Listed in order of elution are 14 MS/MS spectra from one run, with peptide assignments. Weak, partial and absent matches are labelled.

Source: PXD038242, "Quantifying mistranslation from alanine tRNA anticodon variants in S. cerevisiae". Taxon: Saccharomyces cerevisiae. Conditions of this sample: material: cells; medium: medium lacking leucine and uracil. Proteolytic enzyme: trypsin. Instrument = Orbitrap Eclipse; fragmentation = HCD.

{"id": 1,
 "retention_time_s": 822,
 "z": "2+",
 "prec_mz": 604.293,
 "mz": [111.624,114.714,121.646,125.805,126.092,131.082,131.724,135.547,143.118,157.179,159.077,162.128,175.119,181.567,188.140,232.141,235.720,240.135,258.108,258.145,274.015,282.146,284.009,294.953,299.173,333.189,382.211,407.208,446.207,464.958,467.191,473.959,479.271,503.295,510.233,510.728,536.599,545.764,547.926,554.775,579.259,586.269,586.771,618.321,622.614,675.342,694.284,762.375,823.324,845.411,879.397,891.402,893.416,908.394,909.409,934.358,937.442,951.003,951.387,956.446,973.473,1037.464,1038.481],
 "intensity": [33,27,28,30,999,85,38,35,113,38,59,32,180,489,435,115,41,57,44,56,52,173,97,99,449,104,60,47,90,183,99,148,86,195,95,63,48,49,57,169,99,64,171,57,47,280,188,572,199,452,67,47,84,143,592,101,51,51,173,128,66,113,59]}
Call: K(+42.01)QM(+15.99)SGDK(+42.01)TGR, strong
Bond coverage: 9 of 9; Stretches of unproven order: none
Peak annotations:
126.092 → imm. K(ac)-NH3
143.118 → a1+
175.119 → y1+
232.141 → y2+
282.146 → b2-NH3+
299.173 → b2+
333.189 → y3+
382.211 → b3-CH4SO+
446.207 → b3+
503.295 → y4+
510.233 → y9-H2O++
510.728 → y9-NH3++
618.321 → y5+
675.342 → y6+
762.375 → y7+
845.411 → y8-CH4SO+
891.402 → y8-H2O+
909.409 → y8+
973.473 → y9-CH4SO+
1037.464 → y9+

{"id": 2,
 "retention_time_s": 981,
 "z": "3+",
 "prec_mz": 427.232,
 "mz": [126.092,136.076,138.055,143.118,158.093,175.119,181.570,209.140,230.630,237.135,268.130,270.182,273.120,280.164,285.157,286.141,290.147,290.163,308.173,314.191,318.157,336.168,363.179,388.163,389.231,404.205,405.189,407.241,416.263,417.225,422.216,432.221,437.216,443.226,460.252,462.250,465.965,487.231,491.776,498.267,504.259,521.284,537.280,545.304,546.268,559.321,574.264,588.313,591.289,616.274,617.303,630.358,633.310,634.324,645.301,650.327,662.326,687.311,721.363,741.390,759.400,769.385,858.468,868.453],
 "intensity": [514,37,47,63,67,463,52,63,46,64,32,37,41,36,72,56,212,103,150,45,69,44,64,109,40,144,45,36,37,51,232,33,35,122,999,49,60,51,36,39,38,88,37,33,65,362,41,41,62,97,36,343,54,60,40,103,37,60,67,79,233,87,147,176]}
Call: NK(+42.01)HVEAVK(+42.01)DR, strong
Bond coverage: 8 of 9; Stretches of unproven order: N1-K2
Peak annotations:
126.092 → imm. K(ac)-NH3
143.118 → imm. K(ac)
158.093 → y1-NH3+
175.119 → y1+
209.140 → int. HV-CO
230.630 → y3++
237.135 → int. HV
268.130 → b2-NH3+
270.182 → int. VK(+42.01)
273.120 → y2-NH3+
280.164 → y4++
285.157 → b2+
286.141 → int. K(+42.01)D
290.147 → y2+
308.173 → int. K(+42.01)H
404.205 → b3-H2O+
405.189 → b3-NH3+
407.241 → int. K(+42.01)HV
422.216 → b3+
437.216 → int. HVEA
443.226 → y3-NH3+
460.252 → y3+
498.267 → y8++
504.259 → b4-NH3+
521.284 → b4+
559.321 → y4+
630.358 → y5+
650.327 → b5+
721.363 → b6+
741.390 → y6-H2O+
759.400 → y6+
858.468 → y7+

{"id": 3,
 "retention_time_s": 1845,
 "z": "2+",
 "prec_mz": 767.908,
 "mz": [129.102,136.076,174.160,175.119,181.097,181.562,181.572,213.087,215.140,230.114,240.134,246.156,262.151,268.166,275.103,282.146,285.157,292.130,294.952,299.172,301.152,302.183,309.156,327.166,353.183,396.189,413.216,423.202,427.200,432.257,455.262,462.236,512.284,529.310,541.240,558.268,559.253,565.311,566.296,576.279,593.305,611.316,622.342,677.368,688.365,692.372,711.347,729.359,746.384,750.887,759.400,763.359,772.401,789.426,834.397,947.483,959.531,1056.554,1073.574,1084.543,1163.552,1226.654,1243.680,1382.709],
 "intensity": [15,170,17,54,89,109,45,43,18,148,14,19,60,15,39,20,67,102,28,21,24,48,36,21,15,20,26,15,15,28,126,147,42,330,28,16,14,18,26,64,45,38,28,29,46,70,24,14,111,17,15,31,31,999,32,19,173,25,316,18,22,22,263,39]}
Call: YQK(+42.01)NK(+42.01)PYPK(+42.01)SR, strong
Bond coverage: 9 of 10; Stretches of unproven order: Y1-Q2
Peak annotations:
136.076 → imm. Y
175.119 → y1+
262.151 → y2+
268.166 → int. K(+42.01)P
275.103 → b2-NH3+
285.157 → int. K(+42.01)N
292.130 → b2+
299.172 → int. QK(+42.01)
413.216 → b6-H2O++
432.257 → y3+
455.262 → int. K(+42.01)NK(+42.01)
462.236 → b3+
512.284 → y4-NH3+
529.310 → y4+
558.268 → b4-H2O+
559.253 → b4-NH3+
576.279 → b4+
622.342 → y9++
677.368 → y10-H2O++
692.372 → y5+
729.359 → b5-NH3+
746.384 → b5+
772.401 → y6-NH3+
789.426 → y6+
959.531 → y7+
1056.554 → y8-NH3+
1073.574 → y8+
1226.654 → y9-NH3+
1243.680 → y9+

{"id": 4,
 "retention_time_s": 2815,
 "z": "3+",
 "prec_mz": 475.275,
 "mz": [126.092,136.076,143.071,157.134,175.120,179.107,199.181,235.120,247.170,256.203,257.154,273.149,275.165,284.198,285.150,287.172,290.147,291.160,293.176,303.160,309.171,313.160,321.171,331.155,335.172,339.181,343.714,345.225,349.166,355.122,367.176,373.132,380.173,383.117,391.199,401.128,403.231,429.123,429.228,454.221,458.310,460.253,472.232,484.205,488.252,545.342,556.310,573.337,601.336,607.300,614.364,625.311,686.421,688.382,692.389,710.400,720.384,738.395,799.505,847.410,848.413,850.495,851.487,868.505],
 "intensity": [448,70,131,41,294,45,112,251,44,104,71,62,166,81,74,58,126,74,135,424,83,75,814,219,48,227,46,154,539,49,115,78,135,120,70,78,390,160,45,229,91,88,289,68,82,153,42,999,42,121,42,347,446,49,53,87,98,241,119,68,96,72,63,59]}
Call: HPYGK(+42.01)LIK(+42.01)IDR, strong
Bond coverage: 7 of 10; Stretches of unproven order: H1-P2, Y3-K5
Peak annotations:
126.092 → imm. K(ac)-NH3
136.076 → imm. Y
175.120 → y1+
235.120 → b2+
287.172 → y4++
290.147 → y2+
313.160 → b5++
343.714 → y5++
380.173 → b3-H2O+
391.199 → int. YGK(+42.01)
403.231 → y3+
488.252 → int. PYGK(+42.01)
556.310 → y4-NH3+
573.337 → y4+
601.336 → int. PYGK(+42.01)L
607.300 → b5-H2O+
625.311 → b5+
686.421 → y5+
710.400 → a6+
720.384 → b6-H2O+
738.395 → b6+
799.505 → y6+
851.487 → b7+

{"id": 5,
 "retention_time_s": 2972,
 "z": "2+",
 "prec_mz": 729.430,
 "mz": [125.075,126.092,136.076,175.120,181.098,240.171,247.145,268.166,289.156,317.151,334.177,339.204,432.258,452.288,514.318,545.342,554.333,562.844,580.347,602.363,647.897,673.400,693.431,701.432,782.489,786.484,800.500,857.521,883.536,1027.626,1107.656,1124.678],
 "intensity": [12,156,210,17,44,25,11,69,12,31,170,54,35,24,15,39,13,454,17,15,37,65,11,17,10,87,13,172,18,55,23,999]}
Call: YK(+42.01)PK(+42.01)ALQLSK(+42.01)R, strong
Bond coverage: 9 of 10; Stretches of unproven order: S9-K10
Peak annotations:
126.092 → imm. K(ac)-NH3
136.076 → imm. Y
175.120 → y1+
240.171 → int. K(+42.01)P-CO
268.166 → int. K(+42.01)P
317.151 → b2-NH3+
334.177 → b2+
339.204 → int. PK(+42.01)A
432.258 → y3+
452.288 → int. PK(+42.01)AL
514.318 → y8++
545.342 → y4+
554.333 → y9-NH3++
562.844 → y9++
580.347 → int. PK(+42.01)ALQ
647.897 → y10++
673.400 → y5+
693.431 → int. PK(+42.01)ALQL
786.484 → y6+
857.521 → y7+
1027.626 → y8+
1107.656 → y9-NH3+
1124.678 → y9+

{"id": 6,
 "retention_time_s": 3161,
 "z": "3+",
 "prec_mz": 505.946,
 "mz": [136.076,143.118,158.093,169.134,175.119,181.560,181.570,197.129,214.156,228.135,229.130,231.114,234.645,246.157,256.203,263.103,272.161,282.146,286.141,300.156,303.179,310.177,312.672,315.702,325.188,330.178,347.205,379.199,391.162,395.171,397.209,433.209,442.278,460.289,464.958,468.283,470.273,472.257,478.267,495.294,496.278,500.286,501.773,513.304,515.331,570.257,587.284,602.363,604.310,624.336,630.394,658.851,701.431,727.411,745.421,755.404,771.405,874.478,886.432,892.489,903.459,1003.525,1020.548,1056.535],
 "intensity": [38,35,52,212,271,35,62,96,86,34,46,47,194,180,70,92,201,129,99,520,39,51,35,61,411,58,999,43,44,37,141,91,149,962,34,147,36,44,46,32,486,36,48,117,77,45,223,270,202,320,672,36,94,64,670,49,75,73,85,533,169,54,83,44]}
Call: K(+42.01)EPVQFDK(+42.01)ITAR, strong or (+42.01)-KEPVQFDK(+42.01)ITAR, very weak
Positional isomers that this scan does not fully resolve.
Bond coverage: 10 of 11; Stretches of unproven order: K1-E2
Peak annotations (best match):
143.118 → a1+
158.093 → y1-NH3+
169.134 → int. PV-CO
175.119 → y1+
197.129 → int. PV
228.135 → int. VQ
229.130 → y2-NH3+
246.157 → y2+
263.103 → int. FD
272.161 → a2+
282.146 → b2-H2O+
286.141 → int. DK(+42.01)
300.156 → b2+
312.672 → b5++
315.702 → y5++
325.188 → int. PVQ
330.178 → y3-NH3+
347.205 → y3+
379.199 → b3-H2O+
391.162 → int. QFD
397.209 → b3+
433.209 → int. FDK(+42.01)
442.278 → y4-H2O+
460.289 → y4+
468.283 → a4+
472.257 → int. PVQF
478.267 → b4-H2O+
496.278 → b4+
501.773 → y8-H2O++
587.284 → int. PVQFD
624.336 → b5+
630.394 → y5+
727.411 → y6-H2O+
745.421 → y6+
771.405 → b6+
874.478 → y7-H2O+
886.432 → b7+
892.489 → y7+
1003.525 → y8-NH3+
1020.548 → y8+
1056.535 → b8+

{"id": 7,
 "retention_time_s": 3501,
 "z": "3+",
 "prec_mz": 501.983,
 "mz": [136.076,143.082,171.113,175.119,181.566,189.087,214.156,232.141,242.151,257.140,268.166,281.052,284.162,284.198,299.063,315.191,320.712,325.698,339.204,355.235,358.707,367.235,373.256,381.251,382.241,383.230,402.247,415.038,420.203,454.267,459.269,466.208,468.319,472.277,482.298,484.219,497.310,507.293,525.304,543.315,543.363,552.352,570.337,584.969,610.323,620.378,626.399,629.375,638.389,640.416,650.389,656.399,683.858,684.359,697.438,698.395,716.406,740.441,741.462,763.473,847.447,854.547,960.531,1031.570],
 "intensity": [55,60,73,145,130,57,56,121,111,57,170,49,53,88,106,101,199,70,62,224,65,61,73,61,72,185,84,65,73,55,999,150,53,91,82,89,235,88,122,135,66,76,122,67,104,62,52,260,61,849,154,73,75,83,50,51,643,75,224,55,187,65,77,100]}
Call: TPIAPK(+42.01)ITPK(+42.01)VVR, strong
Bond coverage: 7 of 12; Stretches of unproven order: T1-A4, P5-K6
Peak annotations:
171.113 → a2+
175.119 → y1+
284.198 → a3+
320.712 → y5++
325.698 → b6++
339.204 → int. APK(+42.01)
355.235 → a4+
367.235 → int. PK(+42.01)V
373.256 → y3+
381.251 → int. PK(+42.01)I
382.241 → b7++
383.230 → b4+
482.298 → int. PK(+42.01)IT
543.363 → y4+
552.352 → y9-H2O++
640.416 → y5+
650.389 → b6+
741.462 → y6+
763.473 → b7+
854.547 → y7+

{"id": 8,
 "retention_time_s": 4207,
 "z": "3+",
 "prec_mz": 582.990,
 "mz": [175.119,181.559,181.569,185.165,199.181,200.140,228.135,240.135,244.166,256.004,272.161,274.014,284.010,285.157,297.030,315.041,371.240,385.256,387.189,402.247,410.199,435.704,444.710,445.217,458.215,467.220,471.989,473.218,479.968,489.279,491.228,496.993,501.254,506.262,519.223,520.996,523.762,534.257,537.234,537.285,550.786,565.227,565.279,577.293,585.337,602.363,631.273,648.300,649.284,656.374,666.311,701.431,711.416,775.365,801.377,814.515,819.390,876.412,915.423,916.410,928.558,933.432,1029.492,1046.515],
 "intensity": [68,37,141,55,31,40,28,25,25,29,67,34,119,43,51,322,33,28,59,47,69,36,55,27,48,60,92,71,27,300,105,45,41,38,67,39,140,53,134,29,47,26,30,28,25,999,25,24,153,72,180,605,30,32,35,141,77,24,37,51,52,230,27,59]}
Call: K(+42.01)TDFDK(+42.01)NLVLSNIR, moderate or (+42.01)-KTDFDK(+42.01)NLVLSNIR, very weak
Positional isomers that this scan does not fully resolve.
Peak annotations (best match):
175.119 → y1+
200.140 → int. NL-CO
228.135 → int. NL
244.166 → a2+
272.161 → b2+
285.157 → int. K(+42.01)N
387.189 → b3+
402.247 → y3+
410.199 → b6++
458.215 → b7-H2O++
467.220 → b7++
489.279 → y4+
506.262 → a4+
523.762 → b8++
534.257 → b4+
585.337 → y5-NH3+
602.363 → y5+
631.273 → b5-H2O+
649.284 → b5+
701.431 → y6+
801.377 → b6-H2O+
814.515 → y7+
819.390 → b6+
915.423 → b7-H2O+
916.410 → b7-NH3+
928.558 → y8+
933.432 → b7+
1029.492 → b8-NH3+
1046.515 → b8+

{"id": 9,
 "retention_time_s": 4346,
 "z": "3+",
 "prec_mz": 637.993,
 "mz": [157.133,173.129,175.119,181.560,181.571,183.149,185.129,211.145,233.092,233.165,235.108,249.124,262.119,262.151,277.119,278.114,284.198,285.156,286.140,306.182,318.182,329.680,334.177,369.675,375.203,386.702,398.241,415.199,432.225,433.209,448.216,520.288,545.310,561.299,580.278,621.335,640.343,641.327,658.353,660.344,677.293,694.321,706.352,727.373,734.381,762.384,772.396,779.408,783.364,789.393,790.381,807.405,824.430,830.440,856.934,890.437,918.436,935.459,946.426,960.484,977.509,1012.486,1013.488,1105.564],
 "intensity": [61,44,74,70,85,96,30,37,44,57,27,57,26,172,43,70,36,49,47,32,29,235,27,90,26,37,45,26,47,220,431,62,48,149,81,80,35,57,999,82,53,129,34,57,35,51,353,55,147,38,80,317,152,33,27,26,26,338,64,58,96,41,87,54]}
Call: FDK(+42.01)FNLK(+42.01)YNPIGESR, strong
Bond coverage: 11 of 14; Stretches of unproven order: F1-K3, G12-E13
Peak annotations:
175.119 → y1+
183.149 → int. PI-CO
211.145 → int. PI
235.108 → a2+
262.119 → int. FN
262.151 → y2+
278.114 → int. YN
284.198 → int. LK(+42.01)
286.140 → int. DK(+42.01)
306.182 → int. K(+42.01)Y-CO
318.182 → int. K(+42.01)F
329.680 → y6++
334.177 → int. K(+42.01)Y
375.203 → int. FNL
386.702 → y7++
398.241 → int. NLK(+42.01)
415.199 → b3-H2O+
432.225 → int. K(+42.01)FN
433.209 → b3+
448.216 → y4+
545.310 → int. K(+42.01)FNL
561.299 → y5+
580.278 → b4+
640.343 → y6-H2O+
641.327 → y6-NH3+
658.353 → y6+
677.293 → b5-NH3+
694.321 → b5+
772.396 → y7+
779.408 → a6+
789.393 → b6-H2O+
790.381 → b6-NH3+
807.405 → b6+
918.436 → y8-NH3+
935.459 → y8+
960.484 → b7-NH3+
977.509 → b7+
1105.564 → y9+

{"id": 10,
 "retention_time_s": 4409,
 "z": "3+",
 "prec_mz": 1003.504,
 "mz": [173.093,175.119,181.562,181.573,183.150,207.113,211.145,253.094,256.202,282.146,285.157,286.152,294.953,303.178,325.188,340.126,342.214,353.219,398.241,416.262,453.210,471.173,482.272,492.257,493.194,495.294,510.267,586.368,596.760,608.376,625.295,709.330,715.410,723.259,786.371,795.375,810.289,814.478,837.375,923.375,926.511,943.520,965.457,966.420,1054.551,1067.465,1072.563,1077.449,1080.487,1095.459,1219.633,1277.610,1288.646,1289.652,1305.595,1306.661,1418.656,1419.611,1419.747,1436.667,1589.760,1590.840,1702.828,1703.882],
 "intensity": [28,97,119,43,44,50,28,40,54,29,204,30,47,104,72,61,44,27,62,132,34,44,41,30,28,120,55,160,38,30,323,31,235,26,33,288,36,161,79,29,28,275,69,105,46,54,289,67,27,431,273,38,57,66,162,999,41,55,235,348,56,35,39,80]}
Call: TALSHDPDEEPINK(+42.01)ISFEEVEK(+42.01)LQR, strong
Bond coverage: 19 of 24; Stretches of unproven order: T1-A2, L3-H5, P7-D8, N13-K14
Peak annotations:
173.093 → b2+
175.119 → y1+
183.150 → int. PI-CO
211.145 → int. PI
253.094 → int. HD
285.157 → int. NK(+42.01)
286.152 → y2-NH3+
303.178 → y2+
325.188 → int. PIN
340.126 → int. SHD
398.241 → int. INK(+42.01)
416.262 → y3+
453.210 → int. LSHD
471.173 → int. PDEE
482.272 → a5+
492.257 → b5-H2O+
493.194 → int. SFEE
495.294 → int. PINK(+42.01)
510.267 → b5+
586.368 → y4+
596.760 → b11++
608.376 → int. PINK(+42.01)I
625.295 → b6+
715.410 → y5+
786.371 → b14-H2O++
795.375 → b14++
814.478 → y6+
837.375 → b8+
943.520 → y7+
966.420 → b9+
1054.551 → y8-H2O+
1067.465 → a10+
1072.563 → y8+
1077.449 → b10-H2O+
1095.459 → b10+
1219.633 → y9+
1288.646 → y10-H2O+
1289.652 → y10-H2O+ iso1
1305.595 → b12+
1306.661 → y10+
1419.747 → y11+
1702.828 → b15+
1703.882 → y13+

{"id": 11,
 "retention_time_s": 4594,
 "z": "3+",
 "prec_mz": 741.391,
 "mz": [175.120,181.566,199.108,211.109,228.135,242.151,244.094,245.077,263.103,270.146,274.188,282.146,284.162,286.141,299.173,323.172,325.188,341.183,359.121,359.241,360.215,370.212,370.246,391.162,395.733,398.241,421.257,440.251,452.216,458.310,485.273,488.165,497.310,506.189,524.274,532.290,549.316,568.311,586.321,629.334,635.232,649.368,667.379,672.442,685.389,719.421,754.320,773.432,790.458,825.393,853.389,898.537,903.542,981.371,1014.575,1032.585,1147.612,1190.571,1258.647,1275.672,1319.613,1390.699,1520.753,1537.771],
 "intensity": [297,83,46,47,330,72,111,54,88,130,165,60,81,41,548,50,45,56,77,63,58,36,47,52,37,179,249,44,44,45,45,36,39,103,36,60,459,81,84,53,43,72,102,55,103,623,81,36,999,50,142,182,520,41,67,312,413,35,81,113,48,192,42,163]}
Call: GK(+42.01)AVSTVFDQDELAK(+42.01)QFVR, strong
Bond coverage: 17 of 18; Stretches of unproven order: G1-K2
Peak annotations:
175.120 → y1+
211.109 → b2-NH3+
228.135 → b2+
242.151 → int. K(+42.01)A
244.094 → int. DQ
245.077 → int. DE
263.103 → int. FD
274.188 → y2+
282.146 → b3-NH3+
299.173 → b3+
359.121 → int. DQD
360.215 → y5++
370.212 → int. AK(+42.01)Q
370.246 → a4+
391.162 → int. FDQ
395.733 → y6++
398.241 → b4+
421.257 → y3+
485.273 → b5+
488.165 → int. DQDE
506.189 → int. FDQD
532.290 → y4-NH3+
549.316 → y4+
568.311 → b6-H2O+
586.321 → b6+
629.334 → y10-H2O++
667.379 → b7-H2O+
685.389 → b7+
719.421 → y5+
773.432 → y6-NH3+
790.458 → y6+
903.542 → y7+
1014.575 → y8-H2O+
1032.585 → y8+
1147.612 → y9+
1190.571 → b11+
1258.647 → y10-NH3+
1275.672 → y10+
1319.613 → b12+
1390.699 → y11+
1520.753 → y12-NH3+
1537.771 → y12+

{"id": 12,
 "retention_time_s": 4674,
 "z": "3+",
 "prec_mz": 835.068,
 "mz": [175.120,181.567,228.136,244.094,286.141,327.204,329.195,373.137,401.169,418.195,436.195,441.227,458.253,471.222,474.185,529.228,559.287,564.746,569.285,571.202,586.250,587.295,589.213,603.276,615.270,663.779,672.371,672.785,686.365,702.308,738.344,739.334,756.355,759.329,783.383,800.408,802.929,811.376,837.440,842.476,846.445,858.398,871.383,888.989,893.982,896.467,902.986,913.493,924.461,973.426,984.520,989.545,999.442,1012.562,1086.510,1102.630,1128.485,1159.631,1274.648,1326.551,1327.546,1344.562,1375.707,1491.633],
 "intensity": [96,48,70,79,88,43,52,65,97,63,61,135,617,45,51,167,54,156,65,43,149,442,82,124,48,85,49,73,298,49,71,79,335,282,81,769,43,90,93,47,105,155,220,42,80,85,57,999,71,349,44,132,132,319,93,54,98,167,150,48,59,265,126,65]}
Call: (+42.01)-KDDQGK(+42.01)DQETDFVLNVEPWR, weak or K(+42.01)DDQGK(+42.01)DQETDFVLNVEPWR, very weak
Positional isomers that this scan does not fully resolve.
Peak annotations (best match):
175.120 → y1+
228.136 → int. GK(+42.01)
244.094 → int. DQ
286.141 → b2+
327.204 → int. VLN
373.137 → int. DQE
401.169 → b3+
436.195 → b7++
441.227 → y3-NH3+
458.253 → y3+
471.222 → int. DQGK(+42.01)
474.185 → int. DQET
529.228 → b4+
564.746 → b9++
569.285 → y4-H2O+
586.250 → b5+
587.295 → y4+
615.270 → b10++
663.779 → b11-H2O++
672.785 → b11++
686.365 → y5+
738.344 → b6-H2O+
739.334 → b6-NH3+
756.355 → b6+
783.383 → y6-NH3+
800.408 → y6+
871.383 → b7+
896.467 → y7-NH3+
913.493 → y7+
999.442 → b8+
1012.562 → y8+
1128.485 → b9+
1159.631 → y9+
1274.648 → y10+
1326.551 → b11-H2O+
1327.546 → b11-H2O+ iso1
1344.562 → b11+
1375.707 → y11+
1491.633 → b12+

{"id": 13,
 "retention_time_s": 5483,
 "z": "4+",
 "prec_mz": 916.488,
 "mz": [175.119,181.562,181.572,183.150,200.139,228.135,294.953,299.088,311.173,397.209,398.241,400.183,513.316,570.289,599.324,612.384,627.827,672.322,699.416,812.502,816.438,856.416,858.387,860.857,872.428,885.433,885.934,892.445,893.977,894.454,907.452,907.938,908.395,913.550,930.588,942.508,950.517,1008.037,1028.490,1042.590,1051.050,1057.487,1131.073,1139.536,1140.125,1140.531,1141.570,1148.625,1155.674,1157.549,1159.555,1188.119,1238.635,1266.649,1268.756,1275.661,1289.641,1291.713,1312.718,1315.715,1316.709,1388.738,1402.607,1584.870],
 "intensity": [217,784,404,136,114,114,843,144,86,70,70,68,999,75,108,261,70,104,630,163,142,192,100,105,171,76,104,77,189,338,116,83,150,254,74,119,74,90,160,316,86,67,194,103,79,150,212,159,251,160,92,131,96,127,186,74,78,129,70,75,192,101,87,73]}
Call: NIK(+42.01)NTNEEATPIPSSETK(+42.01)ADGILLETISVPQIR, weak
Peak annotations:
175.119 → y1+
200.139 → a2+
228.135 → b2+
398.241 → b3+
513.316 → y4+
612.384 → y5+
672.322 → int. PSSETK(+42.01)
699.416 → y6+
812.502 → y7+
856.416 → b7+
913.550 → y8+
1042.590 → y9+
1139.536 → b10-H2O+
1148.625 → y21++
1155.674 → y10+
1157.549 → b10+
1268.756 → y11+

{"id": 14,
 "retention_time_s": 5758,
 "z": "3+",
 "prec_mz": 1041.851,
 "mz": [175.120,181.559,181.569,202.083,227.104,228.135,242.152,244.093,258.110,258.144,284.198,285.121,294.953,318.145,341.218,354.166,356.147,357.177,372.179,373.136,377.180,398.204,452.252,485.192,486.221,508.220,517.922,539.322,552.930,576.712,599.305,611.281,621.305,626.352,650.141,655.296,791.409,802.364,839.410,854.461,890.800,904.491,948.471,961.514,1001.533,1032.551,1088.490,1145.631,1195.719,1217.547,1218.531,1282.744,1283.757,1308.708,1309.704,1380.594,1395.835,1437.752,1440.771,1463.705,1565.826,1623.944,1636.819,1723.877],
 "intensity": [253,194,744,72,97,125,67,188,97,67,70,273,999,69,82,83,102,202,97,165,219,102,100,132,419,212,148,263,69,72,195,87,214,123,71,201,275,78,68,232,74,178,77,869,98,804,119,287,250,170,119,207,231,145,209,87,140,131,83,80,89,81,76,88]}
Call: INEELPEEEK(+42.01)FSAQEYLAGLK(+42.01)IMSDR, strong
Bond coverage: 16 of 25; Stretches of unproven order: I1-N2, P6-F11, S12-Q14, S24-D25
Peak annotations:
175.120 → y1+
228.135 → b2+
242.152 → int. LAG
341.218 → int. GLK(+42.01)
354.166 → int. EEL-H2O
356.147 → int. PEE
357.177 → b3+
372.179 → int. EEL
373.136 → int. NEE
377.180 → y3+
485.192 → int. PEEE
486.221 → b4+
508.220 → y4+
599.305 → b5+
621.305 → y5+
655.296 → int. PEEEK(+42.01)
791.409 → y6+
802.364 → int. PEEEK(+42.01)F
904.491 → y7+
961.514 → y8+
1032.551 → y9+
1145.631 → y10+
1308.708 → y11+
1309.704 → y11+ iso1
1437.752 → y12+
1723.877 → y15+